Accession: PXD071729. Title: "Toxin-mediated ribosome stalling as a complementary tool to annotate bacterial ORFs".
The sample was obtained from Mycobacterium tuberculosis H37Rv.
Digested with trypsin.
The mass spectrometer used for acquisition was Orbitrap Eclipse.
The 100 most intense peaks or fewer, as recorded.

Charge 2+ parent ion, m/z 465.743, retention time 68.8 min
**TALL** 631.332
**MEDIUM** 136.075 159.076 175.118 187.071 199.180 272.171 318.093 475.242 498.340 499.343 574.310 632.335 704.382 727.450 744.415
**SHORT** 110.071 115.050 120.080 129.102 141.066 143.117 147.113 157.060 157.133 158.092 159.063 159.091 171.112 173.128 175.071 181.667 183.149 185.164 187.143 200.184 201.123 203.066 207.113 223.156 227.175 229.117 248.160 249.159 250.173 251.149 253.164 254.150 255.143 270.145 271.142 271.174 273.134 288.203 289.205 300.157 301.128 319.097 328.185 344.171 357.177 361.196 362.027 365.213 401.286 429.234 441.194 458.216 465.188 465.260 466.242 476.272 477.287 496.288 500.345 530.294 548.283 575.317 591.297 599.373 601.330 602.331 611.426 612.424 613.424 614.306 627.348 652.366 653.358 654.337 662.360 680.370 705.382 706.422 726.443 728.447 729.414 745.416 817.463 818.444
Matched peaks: 158.092 y(1)-NH3, 159.076 a(2), 159.091 imm W, 175.118 y(1), 187.071 b(2), 271.142 int(GVN), 300.157 b(3), 344.171 y(2)-NH3, 357.177 b(4), 361.196 y(2), 458.216 y(3)-NH3, 475.242 y(3), 574.310 y(4), 575.317 y(4) M+1, 614.306 y(5)-NH3, 631.332 y(5), 632.335 y(5) M+1, 744.415 y(6), 745.416 y(6) M+1
Putative peptide: DALGVNWR
Estimated confidence: high, 99%
Lower-ranked matches: none found
Calculated mass: 929.4719 Da
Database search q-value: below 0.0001
Protein match: DNA polymerase III subunit gamma/tau (dnaX, P9WNT9)
Residues: 492-499
Observed mass: 929.471 Da
Order not shown by the fragments: D1-A2
Likely also present: LILDVETK (2+), giving 147.113 y(1), 227.175 b(2), 248.160 y(2), 476.272 y(4), 591.297 y(5), 704.382 y(6), 817.463 y(7)